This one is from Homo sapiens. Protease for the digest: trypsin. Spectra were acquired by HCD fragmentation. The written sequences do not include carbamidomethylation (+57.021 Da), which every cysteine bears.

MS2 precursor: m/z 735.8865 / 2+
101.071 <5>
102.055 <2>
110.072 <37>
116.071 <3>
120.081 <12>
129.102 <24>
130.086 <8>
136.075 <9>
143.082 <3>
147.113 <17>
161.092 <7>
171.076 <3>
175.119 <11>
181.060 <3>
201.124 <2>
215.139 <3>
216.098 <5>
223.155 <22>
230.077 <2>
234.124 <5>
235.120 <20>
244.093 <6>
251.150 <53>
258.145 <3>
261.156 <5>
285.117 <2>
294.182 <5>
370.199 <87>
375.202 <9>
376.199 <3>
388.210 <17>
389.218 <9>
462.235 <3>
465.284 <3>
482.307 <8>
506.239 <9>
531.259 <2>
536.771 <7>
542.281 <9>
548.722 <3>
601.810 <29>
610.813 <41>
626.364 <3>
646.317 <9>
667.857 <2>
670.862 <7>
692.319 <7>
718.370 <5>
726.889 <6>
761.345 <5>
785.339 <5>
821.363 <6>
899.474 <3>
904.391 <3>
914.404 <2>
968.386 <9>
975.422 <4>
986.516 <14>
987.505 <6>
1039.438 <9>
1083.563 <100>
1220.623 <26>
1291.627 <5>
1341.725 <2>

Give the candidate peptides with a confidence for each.
HLHPSCLGSPPLR (0.99)

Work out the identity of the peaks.
y10 = 1083.563 | b3-H2O = 370.199 | b2 = 251.150 | y11++ = 610.813 | Imm-H = 110.072 | y11-H2O++ = 601.810 | y11 = 1220.623 | a2 = 223.155 | internal-HP = 235.120 | b3 = 388.210 | y9 = 986.516 | y1 = 175.119 | y10++ = 542.281 | y4 = 482.307 | precursor-H2O++ = 726.889 | y8 = 899.474 | internal-LGS = 258.145 | y6 = 626.364 | y4-NH3 = 465.284

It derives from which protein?
Growth factor receptor-bound protein 7 (GRB7, Q14451), residues 353 to 365.

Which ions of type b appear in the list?
b2 and b3.

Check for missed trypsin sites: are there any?
None were missed.